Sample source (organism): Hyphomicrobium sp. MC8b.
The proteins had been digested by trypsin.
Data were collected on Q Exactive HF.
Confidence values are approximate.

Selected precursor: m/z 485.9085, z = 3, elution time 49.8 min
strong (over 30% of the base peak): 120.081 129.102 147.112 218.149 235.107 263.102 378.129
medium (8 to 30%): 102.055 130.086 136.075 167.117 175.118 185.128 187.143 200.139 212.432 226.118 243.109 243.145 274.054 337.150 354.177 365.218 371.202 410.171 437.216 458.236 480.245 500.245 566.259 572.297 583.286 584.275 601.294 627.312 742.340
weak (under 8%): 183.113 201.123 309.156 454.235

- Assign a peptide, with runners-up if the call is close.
  KNQETLDFDFAK [secure]

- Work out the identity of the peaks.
  102.055 (E immonium); 120.081 (F immonium); 129.102 (y1-18); 130.086 (y1-17); 147.112 (y1); 183.113 (y3^2); 200.139 (y2-18); 201.123 (y2-17); 218.149 (y2); 226.118 (b2-17); 235.107 (DF-28 internal); 243.109 (NQ internal); 243.145 (b2); 263.102 (DF internal); 354.177 (b3-17); 365.218 (y3); 371.202 (b3); 378.129 (DFD internal); 410.171 (FDF internal); 480.245 (y4); 500.245 (b4); 583.286 (b5-18); 601.294 (b5); 627.312 (y5); 742.340 (y6)

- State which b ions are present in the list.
  b2, b3, b4 and b5.

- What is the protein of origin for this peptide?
  Arginine--tRNA ligase (argS, A0A1I7NEG5, Hyphomicrobium facile), residues 430 to 441; the same sequence is also encoded elsewhere (other genes: 1).

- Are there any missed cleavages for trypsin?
  Total missed: 1 (after K1).

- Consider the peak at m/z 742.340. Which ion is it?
  At m/z 742.340 the ion is y6, which denotes the last 6 residues (DFDFAK), charge 1+.